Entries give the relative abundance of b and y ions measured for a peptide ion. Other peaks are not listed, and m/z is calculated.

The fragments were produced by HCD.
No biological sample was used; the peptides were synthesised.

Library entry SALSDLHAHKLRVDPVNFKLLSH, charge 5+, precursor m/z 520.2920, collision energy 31
156.077|983 "y1"
159.076|1000 "b2"
235.142|17 "y4 2+"
243.109|483 "y2"
272.160|121 "b3"
299.190|86 "y5 2+"
356.193|224 "y3"
372.724|138 "y6 2+"
429.745|121 "y7 2+"
469.277|552 "y4"
479.279|155 "y8 2+"
513.300|34 "y13 3+"
527.806|414 "y9 2+"
555.998|52 "y14 3+"
585.319|52 "y10 2+"
597.372|224 "y5"
601.684|138 "y15 3+"
625.363|293 "y16 3+"
665.373|34 "b12 2+"
671.050|276 "y17 3+"
708.745|86 "y18 3+"
744.440|86 "y6"
747.087|138 "y19 3+"
748.087|52 "b20 3+"
769.446|17 "y13 2+"
776.097|310 "y20 3+"
833.494|52 "y14 2+"
858.483|121 "y7"
902.023|52 "y15 2+"
937.542|34 "y16 2+"
957.552|17 "y8"
1054.604|86 "y9"

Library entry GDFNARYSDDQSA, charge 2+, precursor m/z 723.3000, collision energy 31
173.056|100 "b2"
177.087|1000 "y2"
320.124|120 "b3"
434.167|100 "b4"
505.204|70 "b5"
571.231|190 "b10 2+"
635.260|110 "b11 2+"
661.305|400 "b6"
678.776|120 "b12 2+"
824.369|190 "b7"
911.401|310 "b8"
941.396|170 "y8"
1012.433|130 "y9"
1026.427|390 "b9"
1126.476|140 "y10"
1141.454|970 "b10"
1269.513|560 "b11"

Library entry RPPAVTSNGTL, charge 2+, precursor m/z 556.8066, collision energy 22
132.102|180 "y1"
233.150|180 "y2"
254.161|40 "b2"
290.171|70 "y3"
404.214|30 "y4"
412.225|30 "b8 2+"
422.251|70 "b4"
440.735|260 "b9 2+"
491.259|1000 "b10 2+"
521.319|180 "b5"
592.294|100 "y6"
622.367|160 "b6"
691.362|50 "y7"
709.399|110 "b7"
823.442|200 "b8"
880.464|380 "b9"
981.511|310 "b10"

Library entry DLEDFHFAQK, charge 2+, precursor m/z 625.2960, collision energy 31
147.113|340 "y1"
229.118|890 "b2"
275.171|120 "y2"
315.672|20 "y5 2+"
346.208|320 "y3"
358.161|180 "b3"
389.206|140 "y6 2+"
446.719|160 "y7 2+"
473.188|180 "b4"
493.277|590 "y4"
511.241|400 "y8 2+"
567.783|270 "y9 2+"
620.256|40 "b5"
630.336|520 "y5"
757.315|260 "b6"
777.404|500 "y6"
892.431|870 "y7"
904.384|170 "b7"
975.421|250 "b8"
1021.474|1000 "y8"
1103.479|140 "b9"

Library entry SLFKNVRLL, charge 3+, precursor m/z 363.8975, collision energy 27
132.102|30 "y1"
201.123|80 "b2"
245.186|20 "y2"
371.750|250 "y6 2+"
401.287|110 "y3"
423.253|40 "b7 2+"
445.285|370 "y7 2+"
500.355|170 "y4"
501.827|50 "y8 2+"
590.330|20 "b5"
614.398|1000 "y5"
742.493|190 "y6"
889.562|20 "y7"

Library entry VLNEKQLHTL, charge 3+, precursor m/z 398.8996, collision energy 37
132.102|453 "y1"
213.160|234 "b2"
233.150|1000 "y2"
242.150|78 "y4 2+"
370.208|859 "y3"
434.748|62 "y7 2+"
483.293|219 "y4"
491.769|156 "y8 2+"
611.351|219 "y5"
712.399|47 "b6"
739.446|406 "y6"
868.489|234 "y7"
982.532|94 "y8"

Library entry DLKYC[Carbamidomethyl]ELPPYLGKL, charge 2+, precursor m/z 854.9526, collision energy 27
229.118|20 "b2"
260.197|90 "y2"
317.218|230 "y3"
357.213|80 "b3"
430.302|120 "y4"
510.247|20 "b8 2+"
520.277|170 "b4"
558.773|20 "b9 2+"
593.366|20 "y5"
640.305|20 "b10 2+"
680.307|50 "b5"
690.419|100 "y6"
740.897|280 "y12 2+"
787.471|1000 "y7"
789.405|30 "b13 2+"
797.439|220 "y13 2+"
809.350|80 "b6"
900.555|110 "y8"
922.434|380 "b7"
1019.487|40 "b8"
1029.598|50 "y9"
1189.629|170 "y10"
1279.603|60 "b10"
1352.692|150 "y11"
1392.687|50 "b11"
1449.708|10 "b12"

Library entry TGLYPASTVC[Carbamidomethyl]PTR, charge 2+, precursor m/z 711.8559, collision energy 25
159.076|30 "b2"
272.160|510 "b3"
373.219|40 "y3"
435.224|150 "b4"
494.748|330 "y9 2+"
532.277|10 "b5"
533.250|50 "y4"
576.279|270 "y10 2+"
603.314|10 "b6"
632.318|30 "y5"
733.366|40 "y6"
820.398|70 "y7"
891.435|60 "y8"
988.488|1000 "y9"
1151.551|60 "y10"

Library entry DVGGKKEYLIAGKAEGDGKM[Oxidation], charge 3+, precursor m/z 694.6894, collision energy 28
166.053|1000 "y1"
215.103|294 "b2"
294.148|59 "y2"
351.170|529 "y3"
426.200|118 "y8 2+"
454.711|235 "y9 2+"
490.229|353 "y10 2+"
523.218|235 "y5"
546.771|177 "y11 2+"
552.308|118 "b10 2+"
587.827|118 "b11 2+"
616.338|118 "b12 2+"
652.261|235 "y6"
680.385|647 "b13 2+"
714.378|59 "b7"
715.904|353 "b14 2+"
723.298|588 "y7"
749.366|59 "y14 2+"
780.425|353 "b15 2+"
808.936|118 "b16 2+"
813.414|235 "y15 2+"
851.393|59 "y8"
866.449|765 "b17 2+"
877.461|118 "y16 2+"
894.960|118 "b18 2+"
908.414|412 "y9"
934.483|353 "y18 2+"
959.007|1000 "b19 2+"
979.451|412 "y10"
990.525|177 "b9"
1092.535|59 "y11"
1103.609|177 "b10"
1174.647|118 "b11"
1231.668|59 "b12"

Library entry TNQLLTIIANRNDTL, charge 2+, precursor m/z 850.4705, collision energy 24
132.102|70 "y1"
216.098|140 "b2"
233.150|60 "y2"
344.156|470 "b3"
348.177|20 "y3"
457.241|530 "b4"
462.219|40 "y4"
515.288|50 "y9 2+"
570.325|380 "b5"
618.321|140 "y5"
671.372|180 "b6"
732.363|410 "y6"
734.399|140 "b13 2+"
742.925|50 "y13 2+"
784.456|180 "b7"
803.401|720 "y7"
897.540|120 "b8"
916.485|1000 "y8"
968.578|60 "b9"
1029.569|470 "y9"
1130.616|920 "y10"
1238.722|70 "b11"
1243.700|590 "y11"
1356.785|230 "y12"
1467.791|30 "b13"
1484.843|40 "y13"

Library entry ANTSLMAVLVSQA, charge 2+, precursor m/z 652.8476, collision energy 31
186.087|242 "b2"
218.114|436 "y2"
287.135|258 "b3"
305.146|1000 "y3"
404.214|177 "y4"
517.298|903 "y5"
618.292|129 "b6"
689.329|210 "b7"
788.397|290 "b8"
901.481|177 "b9"